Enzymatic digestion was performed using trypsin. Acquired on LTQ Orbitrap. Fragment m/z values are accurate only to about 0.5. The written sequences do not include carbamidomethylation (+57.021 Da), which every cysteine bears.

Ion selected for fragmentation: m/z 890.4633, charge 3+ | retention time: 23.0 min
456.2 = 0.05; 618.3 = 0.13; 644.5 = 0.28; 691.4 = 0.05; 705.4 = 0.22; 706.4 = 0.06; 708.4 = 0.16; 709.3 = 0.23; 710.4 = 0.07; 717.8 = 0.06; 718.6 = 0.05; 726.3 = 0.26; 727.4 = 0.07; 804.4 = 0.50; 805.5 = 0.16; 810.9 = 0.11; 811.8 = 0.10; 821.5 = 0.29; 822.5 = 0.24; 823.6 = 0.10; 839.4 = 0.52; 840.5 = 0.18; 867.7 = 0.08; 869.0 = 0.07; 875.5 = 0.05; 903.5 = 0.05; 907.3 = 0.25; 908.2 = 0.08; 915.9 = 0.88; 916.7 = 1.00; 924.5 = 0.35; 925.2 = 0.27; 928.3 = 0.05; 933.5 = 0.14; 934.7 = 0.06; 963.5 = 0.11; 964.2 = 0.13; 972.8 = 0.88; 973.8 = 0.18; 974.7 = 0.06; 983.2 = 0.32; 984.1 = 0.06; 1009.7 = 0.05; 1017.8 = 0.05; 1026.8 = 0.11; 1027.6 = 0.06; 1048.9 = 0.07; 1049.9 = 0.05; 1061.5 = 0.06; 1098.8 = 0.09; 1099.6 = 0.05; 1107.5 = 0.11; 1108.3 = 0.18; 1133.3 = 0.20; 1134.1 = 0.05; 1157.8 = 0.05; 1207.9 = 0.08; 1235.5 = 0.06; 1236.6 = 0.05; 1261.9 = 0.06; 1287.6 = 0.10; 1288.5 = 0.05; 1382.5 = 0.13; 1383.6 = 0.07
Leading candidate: AALTVGNVLPLGEM(+15.99)PEGTVVSNVEEK (prob. 99%)
Mods: oxidation on M14 | Calculated mass: 2668.3629 Da | Precursor mass error: +1.9 ppm | Explained intensity: 61% | Bond coverage: 13 of 25 | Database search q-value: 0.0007 | Protein match: 60S ribosomal protein L2 (LEL_08169, A0A162KGI3) | Location: 94-119 | Order taken from the database: A1-L3, T4-V5, G6-V8, P10-L11, G12-E13, P15-E16, G17-T18, N22-V23, E24-K26
Peak identities: 972.8 is y18²⁺; 915.9 is y17²⁺; 839.4 is b9; 804.4 is y7; 924.5 is b19-H2O²⁺; 983.2 is b20²⁺; 821.5 is b9-H2O; 644.5 is y12²⁺; 726.3 is b8; 705.4 is y6; 1133.3 is b23²⁺; 840.5 is b9 iso1; 805.5 is y7 iso1; 708.4 is b8-H2O; 933.5 is b19²⁺; 618.3 is y5; 1026.8 is b21²⁺; 1107.5 is y21²⁺; 810.9 is y15²⁺; 963.5 is y18-H2O²⁺; 1287.6 is y12; 1207.9 is y23²⁺; 727.4 is b8 iso1; 717.8 is y13²⁺; 706.4 is y6 iso1; 1061.5 is y10; 1288.5 is y12 iso1; 456.2 is b5; 903.5 is y8